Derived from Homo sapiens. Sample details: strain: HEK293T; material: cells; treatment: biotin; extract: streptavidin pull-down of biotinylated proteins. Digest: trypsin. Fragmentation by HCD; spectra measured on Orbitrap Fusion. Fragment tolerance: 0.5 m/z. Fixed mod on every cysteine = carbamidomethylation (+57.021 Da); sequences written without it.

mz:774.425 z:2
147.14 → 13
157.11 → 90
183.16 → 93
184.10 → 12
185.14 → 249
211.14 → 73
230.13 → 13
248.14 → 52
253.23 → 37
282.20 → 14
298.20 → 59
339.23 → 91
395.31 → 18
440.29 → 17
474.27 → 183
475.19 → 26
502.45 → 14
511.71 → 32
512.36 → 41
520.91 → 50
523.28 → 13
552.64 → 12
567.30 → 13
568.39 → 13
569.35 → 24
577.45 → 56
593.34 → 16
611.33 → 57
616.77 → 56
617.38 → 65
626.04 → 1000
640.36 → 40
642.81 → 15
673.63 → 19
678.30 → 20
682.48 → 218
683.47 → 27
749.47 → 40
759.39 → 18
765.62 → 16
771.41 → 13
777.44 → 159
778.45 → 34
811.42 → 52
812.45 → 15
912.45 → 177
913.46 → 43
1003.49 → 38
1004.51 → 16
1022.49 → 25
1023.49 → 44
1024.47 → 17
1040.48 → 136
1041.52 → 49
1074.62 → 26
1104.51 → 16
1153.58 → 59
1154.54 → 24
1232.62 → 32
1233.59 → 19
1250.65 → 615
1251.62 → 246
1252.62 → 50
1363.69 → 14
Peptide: ALIPLQTEAHPETK (almost certain)
PTMs: none | Theoretical neutral mass: 1546.8355 Da | Matched intensity: 73% | Species: Homo sapiens | Measured neutral mass: 1546.835 Da
Interpreted peaks: 147.14 is y1 | 248.14 is y2 | 474.27 is y4 | 611.33 is y5 | 811.42 is y7 | 912.45 is y8 | 1040.48 is y9 | 520.91 is y9²⁺ | 1250.65 is y11 | 626.04 is y11²⁺ | 185.14 is b2 | 298.20 is b3 | 395.31 is b4 | 1074.62 is b10 | 1022.49 is y9-H2O | 1023.49 is y9-NH3 | 511.71 is y9-H2O²⁺ | 1232.62 is y11-H2O | 157.11 is a2 | 682.48 is y6 or y12²⁺ | 475.19 is y4 isotope | 812.45 is y7 isotope | 913.46 is y8 isotope | 1024.47 is y9-NH3 isotope | 1041.52 is y9 isotope | 1251.62 is y11 isotope